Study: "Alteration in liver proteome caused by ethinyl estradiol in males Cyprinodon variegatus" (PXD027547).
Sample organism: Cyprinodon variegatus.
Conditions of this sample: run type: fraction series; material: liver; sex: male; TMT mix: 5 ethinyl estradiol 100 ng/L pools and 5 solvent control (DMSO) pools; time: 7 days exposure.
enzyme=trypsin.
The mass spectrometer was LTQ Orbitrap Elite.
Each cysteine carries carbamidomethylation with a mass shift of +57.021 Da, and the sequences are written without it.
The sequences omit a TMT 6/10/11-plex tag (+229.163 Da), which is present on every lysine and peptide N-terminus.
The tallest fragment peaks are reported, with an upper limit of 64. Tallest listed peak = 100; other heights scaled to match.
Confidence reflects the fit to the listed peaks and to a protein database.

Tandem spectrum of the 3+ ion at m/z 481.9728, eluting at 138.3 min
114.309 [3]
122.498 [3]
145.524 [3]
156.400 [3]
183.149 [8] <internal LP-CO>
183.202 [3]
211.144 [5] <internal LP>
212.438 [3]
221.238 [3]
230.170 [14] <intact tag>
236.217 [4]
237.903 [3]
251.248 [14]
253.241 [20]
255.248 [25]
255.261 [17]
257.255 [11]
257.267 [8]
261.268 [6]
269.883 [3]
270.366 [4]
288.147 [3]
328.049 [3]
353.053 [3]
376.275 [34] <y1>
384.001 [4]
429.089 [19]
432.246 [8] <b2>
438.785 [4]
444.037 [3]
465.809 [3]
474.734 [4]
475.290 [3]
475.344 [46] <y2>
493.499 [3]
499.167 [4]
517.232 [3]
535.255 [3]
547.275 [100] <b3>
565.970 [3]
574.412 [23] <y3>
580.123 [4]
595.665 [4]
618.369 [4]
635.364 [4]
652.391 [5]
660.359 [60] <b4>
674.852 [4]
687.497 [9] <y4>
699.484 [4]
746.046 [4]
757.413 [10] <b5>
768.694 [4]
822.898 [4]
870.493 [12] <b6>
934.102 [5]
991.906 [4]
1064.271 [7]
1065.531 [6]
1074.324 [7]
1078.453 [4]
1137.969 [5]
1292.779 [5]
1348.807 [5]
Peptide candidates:
* MADLPLVVK, 0.99
PTMs: only the fixed ones
Chemical formula: C61[13C]8H120N12[15N]2O16S
Calculated monoisotopic mass: 1442.8937 Da
Error: +2.0 ppm
Explained intensity: 53%
Bonds covered: 7 of 8
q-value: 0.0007
Source protein: aldehyde dehydrogenase (NAD(+)) (A0A3Q2D3U8)
Location: 136-144
Measured neutral mass: 1442.897 Da
Peptide ends: one end was not made by the enzyme